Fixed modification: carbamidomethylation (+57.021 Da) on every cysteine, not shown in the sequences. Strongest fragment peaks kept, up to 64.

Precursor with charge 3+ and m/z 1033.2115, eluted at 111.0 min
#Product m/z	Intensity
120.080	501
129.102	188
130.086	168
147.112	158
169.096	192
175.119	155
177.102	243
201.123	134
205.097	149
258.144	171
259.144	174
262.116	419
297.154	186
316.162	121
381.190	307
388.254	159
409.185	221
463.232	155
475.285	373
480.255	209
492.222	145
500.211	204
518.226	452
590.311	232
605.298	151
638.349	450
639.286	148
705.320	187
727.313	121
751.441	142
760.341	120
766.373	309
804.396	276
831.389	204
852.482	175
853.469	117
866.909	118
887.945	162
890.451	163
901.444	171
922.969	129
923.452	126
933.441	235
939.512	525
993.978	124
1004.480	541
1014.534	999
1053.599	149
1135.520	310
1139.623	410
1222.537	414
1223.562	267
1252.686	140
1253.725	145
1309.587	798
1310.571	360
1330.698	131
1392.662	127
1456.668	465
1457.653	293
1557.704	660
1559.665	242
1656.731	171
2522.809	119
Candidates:
#1 LHAGPEPQALPAFSDLEALSLSTLYSLQK with an M+1 precursor: 75%
Neutral mass: 3096.613 Da (M+1 peak)
Peak labels: 120.080 (F immonium); 129.102 (y1-H2O); 130.086 (y1-NH3); 147.112 (y1); 258.144 (y2-NH3); 297.154 (internal PQA); 316.162 (internal PAF); 388.254 (y3); 475.285 (y4); 518.226 (internal PAFSD); 605.298 (b6); 638.349 (y5); 751.441 (y6); 766.373 (b15^2); 852.482 (y7); 901.444 (b9); 922.969 (b18^2); 939.512 (y8); 1014.534 (b10); 1139.623 (y10)

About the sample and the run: The sample was taken from Homo sapiens. The sample: strain: VCaP; material: prostate cancer cell line. The protease used was trypsin. Note that the data were acquired on Q Exactive Plus with HCD fragmentation.